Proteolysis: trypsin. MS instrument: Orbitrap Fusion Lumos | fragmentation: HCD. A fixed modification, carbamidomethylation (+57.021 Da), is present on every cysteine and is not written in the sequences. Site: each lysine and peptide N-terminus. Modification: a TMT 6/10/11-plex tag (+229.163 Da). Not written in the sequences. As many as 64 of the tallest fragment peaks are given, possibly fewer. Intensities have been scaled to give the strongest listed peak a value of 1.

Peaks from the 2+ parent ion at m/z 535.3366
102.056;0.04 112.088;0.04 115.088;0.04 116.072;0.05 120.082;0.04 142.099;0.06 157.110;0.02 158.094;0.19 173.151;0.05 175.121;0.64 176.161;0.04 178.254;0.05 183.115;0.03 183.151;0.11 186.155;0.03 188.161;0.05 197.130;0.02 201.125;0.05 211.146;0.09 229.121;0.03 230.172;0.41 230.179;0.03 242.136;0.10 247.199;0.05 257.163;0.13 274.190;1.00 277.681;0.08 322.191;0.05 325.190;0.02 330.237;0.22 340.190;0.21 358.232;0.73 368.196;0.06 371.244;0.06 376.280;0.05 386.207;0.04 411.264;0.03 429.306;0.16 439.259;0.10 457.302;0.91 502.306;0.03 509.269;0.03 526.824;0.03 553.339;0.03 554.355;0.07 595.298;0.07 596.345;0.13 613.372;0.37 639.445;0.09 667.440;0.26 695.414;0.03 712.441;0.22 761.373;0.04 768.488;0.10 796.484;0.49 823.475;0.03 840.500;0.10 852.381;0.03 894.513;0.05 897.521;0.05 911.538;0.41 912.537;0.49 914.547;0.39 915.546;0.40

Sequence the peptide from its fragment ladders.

The precursor sits at m/z 535.3366 with charge 2+, so the neutral mass is 1068.659 Da.

We read the y series from the C-terminus, starting from water plus a proton (19.018):
y1 175.121: +156.103 = R
y2 274.190: +99.069 = V
y? 613.372: +339.182 = an open gap
y? 712.441: +99.069 = V
Subtracting the last y ion from MH+: 357.22 = Q with the terminal +229.16

b series from the N-terminal end, starting value H+ (1.007):
b1 358.232: +357.225 = Q with the terminal +229.16
b2 457.302: +99.070 = V
b3 554.355: +97.053 = P
b4 667.440: +113.085 = L/I
b5 796.484: +129.044 = E
From the final b ion to the full peptide (MH+, water subtracted): 255.17 = possibly R + V

The peptide comes out as QVPIEVR, calculated mass 1068.649 Da. Caveat: nothing in these steps tells L from I.

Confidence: 99%
Fragment annotation: immonium E = 102.056; immonium R-NH3 = 112.088; y1-H2O = 157.110; y1-NH3 = 158.094; y1 = 175.121; int. PI-CO = 183.151; int. VP = 197.130; int. EV-CO = 201.125; int. PI = 211.146; int. EV = 229.121; whole tag = 230.172; y2-NH3 = 257.163; y2 = 274.190; a1 = 330.237; int. PIE = 340.190; b1 = 358.232; y3-NH3 = 386.207; a2 = 429.306; int. VPIE = 439.259; b2 = 457.302; prec-NH3²⁺ = 526.824; b3 = 554.355; y5-NH3 = 596.345; y5 = 613.372; a4 = 639.445; b4 = 667.440; y6-NH3 = 695.414; y6 = 712.441; a5 = 768.488; b5 = 796.484